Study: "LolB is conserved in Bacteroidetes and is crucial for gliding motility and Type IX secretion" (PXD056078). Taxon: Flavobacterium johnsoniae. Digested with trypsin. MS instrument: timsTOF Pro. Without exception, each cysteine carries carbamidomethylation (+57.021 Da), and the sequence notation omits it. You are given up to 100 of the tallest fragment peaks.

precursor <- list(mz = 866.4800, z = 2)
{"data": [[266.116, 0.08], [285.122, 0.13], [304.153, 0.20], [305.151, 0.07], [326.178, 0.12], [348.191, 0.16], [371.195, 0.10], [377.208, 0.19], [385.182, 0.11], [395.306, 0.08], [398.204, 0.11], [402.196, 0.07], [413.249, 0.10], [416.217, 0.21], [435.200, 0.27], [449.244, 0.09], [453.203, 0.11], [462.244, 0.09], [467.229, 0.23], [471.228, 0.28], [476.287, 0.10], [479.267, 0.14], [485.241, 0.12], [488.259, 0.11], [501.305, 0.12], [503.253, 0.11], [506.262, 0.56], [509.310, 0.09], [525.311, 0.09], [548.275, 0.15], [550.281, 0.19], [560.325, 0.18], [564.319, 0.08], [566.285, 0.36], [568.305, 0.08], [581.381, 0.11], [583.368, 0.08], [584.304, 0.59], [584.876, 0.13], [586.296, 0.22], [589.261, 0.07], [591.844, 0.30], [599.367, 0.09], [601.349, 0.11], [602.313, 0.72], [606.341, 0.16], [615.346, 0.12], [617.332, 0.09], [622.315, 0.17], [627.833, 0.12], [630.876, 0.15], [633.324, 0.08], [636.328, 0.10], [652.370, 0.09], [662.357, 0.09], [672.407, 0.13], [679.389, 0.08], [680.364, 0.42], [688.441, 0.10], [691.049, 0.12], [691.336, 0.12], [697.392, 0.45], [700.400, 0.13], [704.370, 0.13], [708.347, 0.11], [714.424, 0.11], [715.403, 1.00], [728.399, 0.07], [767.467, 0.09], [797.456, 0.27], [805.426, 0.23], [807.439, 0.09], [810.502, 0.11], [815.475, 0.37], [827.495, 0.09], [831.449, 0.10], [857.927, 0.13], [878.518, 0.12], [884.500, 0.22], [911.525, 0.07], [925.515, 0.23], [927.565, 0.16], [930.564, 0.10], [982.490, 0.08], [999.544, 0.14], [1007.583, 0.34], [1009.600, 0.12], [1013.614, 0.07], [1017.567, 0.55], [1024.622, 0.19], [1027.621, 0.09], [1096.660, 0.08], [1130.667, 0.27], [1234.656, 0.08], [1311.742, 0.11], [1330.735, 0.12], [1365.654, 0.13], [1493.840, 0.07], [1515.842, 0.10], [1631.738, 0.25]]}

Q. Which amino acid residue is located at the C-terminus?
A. S, serine.

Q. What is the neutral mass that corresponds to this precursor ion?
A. Result 1730.945 Da; calc: (m/z − 1.00728) × 2.

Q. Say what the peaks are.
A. 304.153 -> y(3) +TPS; 550.281 -> y(5) +FV; 708.347 -> y(7) +GT; 807.439 -> y(8) +V; 1017.567 -> y(10) +PI; 1130.667 -> y(11) +L; 416.217 -> b(4); 503.253 -> b(5) +S; 602.313 -> b(6) +V; 715.403 -> b(7) +L; 1024.622 -> b(10) +PIV; 633.324 -> y(6)-H2O; 999.544 -> y(10)-H2O; 285.122 -> b(3)-H2O; 398.204 -> b(4)-H2O; 485.241 -> b(5)-H2O; 584.304 -> b(6)-H2O; 697.392 -> b(7)-H2O; 1007.583 -> b(10)-NH3; 1311.742 -> b(13)-H2O; 449.244 -> int(TFVT)

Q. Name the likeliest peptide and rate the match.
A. NTSLSVLPIVGTFVTPS
Estimated confidence: 0.99

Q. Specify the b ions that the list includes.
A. b4, b5, b6, b7 and b10.

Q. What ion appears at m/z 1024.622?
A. Identity of m/z 1024.622: b(10) - the first 10 residues (NTSLSVLPIV), charge 1+.